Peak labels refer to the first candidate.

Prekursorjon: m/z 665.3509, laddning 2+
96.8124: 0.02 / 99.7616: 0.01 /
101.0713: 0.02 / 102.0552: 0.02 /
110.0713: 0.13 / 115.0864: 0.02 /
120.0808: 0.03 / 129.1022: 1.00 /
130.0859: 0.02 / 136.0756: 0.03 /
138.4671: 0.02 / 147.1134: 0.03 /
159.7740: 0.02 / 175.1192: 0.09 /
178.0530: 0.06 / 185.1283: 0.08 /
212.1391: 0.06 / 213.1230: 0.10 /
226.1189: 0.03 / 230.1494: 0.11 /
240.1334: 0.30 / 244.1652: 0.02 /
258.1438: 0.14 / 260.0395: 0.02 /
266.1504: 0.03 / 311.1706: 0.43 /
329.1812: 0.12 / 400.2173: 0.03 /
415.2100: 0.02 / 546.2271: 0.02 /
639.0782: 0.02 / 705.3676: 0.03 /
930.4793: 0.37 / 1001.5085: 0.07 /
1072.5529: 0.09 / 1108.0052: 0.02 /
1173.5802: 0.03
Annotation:
175.1192	y1 +R
705.3676	y6
930.4793	y8 +PQ
1001.5085	y9 +A
1072.5529	y10 +A
258.1438	b2 +(cam)-VT
329.1812	b3 +A
400.2173	b4 +A
240.1334	b2-H2O
311.1706	b3-H2O
129.1022	a1
230.1494	a2
185.1283	AL internal
226.1189	PQ internal
101.0713	Q immonium
Match: (cam)-VTAAPQSVC(cam)ALR
Probability correct: 40%
Observed mass: 1328.687 Da

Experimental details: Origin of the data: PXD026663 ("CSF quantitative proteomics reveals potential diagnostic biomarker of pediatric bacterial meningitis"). The sample was prepared from Homo sapiens. Enzyme: trypsin. The mass spectrometer used for acquisition was Q Exactive. Processing: isotope clusters collapsed and converted to charge 1; other peaks left as measured.